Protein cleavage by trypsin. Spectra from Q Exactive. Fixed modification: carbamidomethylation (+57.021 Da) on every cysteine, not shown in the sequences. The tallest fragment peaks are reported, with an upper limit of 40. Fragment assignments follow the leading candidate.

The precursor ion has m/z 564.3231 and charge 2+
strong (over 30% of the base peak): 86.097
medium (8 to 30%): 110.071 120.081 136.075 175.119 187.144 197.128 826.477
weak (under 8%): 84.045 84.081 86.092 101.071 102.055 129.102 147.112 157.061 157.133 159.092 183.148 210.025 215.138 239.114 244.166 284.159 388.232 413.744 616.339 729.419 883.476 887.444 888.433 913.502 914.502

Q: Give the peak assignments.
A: 86.097 = L/I immonium; 826.477 = y8; 175.119 = y1; 197.128 = b2-18; 187.144 = a2; 616.339 = y6; 413.744 = y8^2+; 215.138 = b2; 914.502 = y9 13C; 913.502 = y9; 388.232 = y4; 729.419 = y7; 284.159 = b3-18

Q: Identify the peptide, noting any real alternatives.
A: LTSPIDLAAAR
Est. probability: 99%
Lower-ranked matches: nothing close